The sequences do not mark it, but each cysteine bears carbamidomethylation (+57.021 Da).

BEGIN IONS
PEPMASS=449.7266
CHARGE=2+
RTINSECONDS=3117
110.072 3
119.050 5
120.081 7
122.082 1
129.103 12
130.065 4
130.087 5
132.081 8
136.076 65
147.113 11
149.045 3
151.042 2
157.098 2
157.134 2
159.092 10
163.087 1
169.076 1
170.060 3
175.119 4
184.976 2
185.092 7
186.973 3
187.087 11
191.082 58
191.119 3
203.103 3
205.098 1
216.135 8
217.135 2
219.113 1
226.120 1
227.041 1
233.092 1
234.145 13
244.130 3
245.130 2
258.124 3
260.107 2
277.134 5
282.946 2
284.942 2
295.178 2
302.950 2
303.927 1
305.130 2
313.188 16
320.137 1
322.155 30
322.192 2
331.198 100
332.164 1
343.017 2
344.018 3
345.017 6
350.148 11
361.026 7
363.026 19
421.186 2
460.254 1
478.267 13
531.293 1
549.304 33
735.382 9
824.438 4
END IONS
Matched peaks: y1 at 147.11 | y2 at 234.15 | y3 at 331.20 | y4 at 478.27 | y5 at 549.30 | y6 at 735.38 | b2 at 350.15 | b3 at 421.19 | y1-H2O at 129.10 | y1-NH3 at 130.09 | y2-H2O at 216.14 | y3-H2O at 313.19 | y4-H2O at 460.25 | y5-H2O at 531.29 | a2 at 322.16 | internal-PS-CO at 157.10 | internal-PS at 185.09 | internal-AF-CO at 191.12 | internal-FP-CO at 217.14 | internal-AF at 219.11 | internal-FP at 245.13 | internal-WA at 258.12 | internal-FPS at 332.16 | immonium F at 120.08 | immonium Y at 136.08 | immonium W at 159.09
Candidate sequences:
1. YWAFPSK | firm
Precursor mass error: +0.2 ppm | Explained intensity: 67% | Measured neutral mass: 897.439 Da | Stretches of unproven order: none

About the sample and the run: Sample origin: Homo sapiens. Method used for fragmentation: HCD.